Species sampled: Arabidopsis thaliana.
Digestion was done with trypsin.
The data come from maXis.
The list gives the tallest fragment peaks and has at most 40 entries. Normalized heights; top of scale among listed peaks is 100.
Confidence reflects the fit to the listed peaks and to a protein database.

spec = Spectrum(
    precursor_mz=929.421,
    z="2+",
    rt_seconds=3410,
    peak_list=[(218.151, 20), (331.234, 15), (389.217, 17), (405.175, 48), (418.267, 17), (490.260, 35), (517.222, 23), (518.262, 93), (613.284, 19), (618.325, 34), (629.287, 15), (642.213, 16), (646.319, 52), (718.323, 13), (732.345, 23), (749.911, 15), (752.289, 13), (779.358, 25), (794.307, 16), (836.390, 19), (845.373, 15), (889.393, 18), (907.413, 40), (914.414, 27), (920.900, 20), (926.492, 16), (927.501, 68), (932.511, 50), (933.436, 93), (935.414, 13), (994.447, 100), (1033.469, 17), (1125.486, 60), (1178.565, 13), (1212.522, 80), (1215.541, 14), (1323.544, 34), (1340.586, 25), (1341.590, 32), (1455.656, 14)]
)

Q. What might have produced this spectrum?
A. AGEFLQSMSQDMDSIAK
Match confidence: near certain
Close rivals: n/a

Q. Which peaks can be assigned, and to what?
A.
218.151	y2
331.234	y3
418.267	y4
779.358	y7
907.413	y8
994.447	y9
1125.486	y10
1212.522	y11
1340.586	y12
405.175	b4
518.262	b5
646.319	b6
889.393	y8-H2O
1323.544	y12-NH3
718.323	y13-H2O(2+)
629.287	b6-NH3
618.325	a6
920.900	p-NH3(2+)
389.217	int(FLQ)
1341.590	y12+i

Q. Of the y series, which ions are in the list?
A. y2, y3, y4, y7, y8, y9, y10, y11 and y12.

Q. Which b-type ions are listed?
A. b4, b5 and b6.

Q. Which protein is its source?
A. Gamma-tubulin complex component 3 (GCP3, Q9FG37), residues 781 to 797; it is shared, with other genes numbering 2.

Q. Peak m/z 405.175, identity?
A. That's b4 at m/z 405.175, in other words the first 4 residues (AGEF), charge 1+.